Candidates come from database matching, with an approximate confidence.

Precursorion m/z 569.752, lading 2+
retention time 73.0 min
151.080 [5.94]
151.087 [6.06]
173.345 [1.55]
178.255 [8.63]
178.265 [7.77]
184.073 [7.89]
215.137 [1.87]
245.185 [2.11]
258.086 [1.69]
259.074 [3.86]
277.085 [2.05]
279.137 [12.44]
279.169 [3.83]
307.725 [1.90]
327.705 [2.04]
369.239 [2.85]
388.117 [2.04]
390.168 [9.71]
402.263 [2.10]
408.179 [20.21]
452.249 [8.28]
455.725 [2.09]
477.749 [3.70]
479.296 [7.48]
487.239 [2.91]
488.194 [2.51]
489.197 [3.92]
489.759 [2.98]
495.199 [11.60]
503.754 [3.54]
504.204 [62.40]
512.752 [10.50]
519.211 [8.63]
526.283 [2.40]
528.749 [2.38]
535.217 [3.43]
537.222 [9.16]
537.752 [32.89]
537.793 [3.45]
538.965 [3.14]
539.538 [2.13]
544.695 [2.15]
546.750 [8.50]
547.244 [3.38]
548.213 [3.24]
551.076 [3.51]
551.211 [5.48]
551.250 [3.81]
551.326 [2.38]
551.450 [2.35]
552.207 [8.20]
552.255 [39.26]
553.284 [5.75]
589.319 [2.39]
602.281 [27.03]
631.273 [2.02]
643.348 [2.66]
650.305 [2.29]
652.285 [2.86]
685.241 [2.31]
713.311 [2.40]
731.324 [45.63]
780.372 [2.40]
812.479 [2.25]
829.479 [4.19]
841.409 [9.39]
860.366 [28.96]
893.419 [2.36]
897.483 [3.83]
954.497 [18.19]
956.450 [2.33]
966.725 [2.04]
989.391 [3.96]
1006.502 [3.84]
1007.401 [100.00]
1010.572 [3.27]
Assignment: FPDELEEM[Oxidation]L [99%]
Mods: oxidation on M8
Explained intensity: 48%
Bonds covered: 5 of 8
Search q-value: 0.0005
Organism: Homo sapiens
Precursor neutral mass: 1137.489 Da
Assignments:
* 279.137 = y(2)
* 408.179 = y(3)
* 537.222 = y(4)
* 650.305 = y(5)
* 489.197 = b(4)
* 602.281 = b(5)
* 731.324 = b(6)
* 860.366 = b(7)
* 1007.401 = b(8)
* 215.137 = y(2)-CH4SO
* 390.168 = y(3)-H2O
* 519.211 = y(4)-H2O
* 713.311 = b(6)-H2O
* 989.391 = b(8)-H2O
* 537.752 = precursor-CH4SO++
* 259.074 = internal EM[Oxidation]-H2O
* 277.085 = internal EM[Oxidation]

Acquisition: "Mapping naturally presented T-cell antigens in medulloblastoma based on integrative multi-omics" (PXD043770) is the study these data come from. Sampled organism(s): Homo sapiens. Keep in mind that nobody digested this sample with a protease before measuring it. Fragmentation: CID; instrument: Orbitrap Fusion Lumos.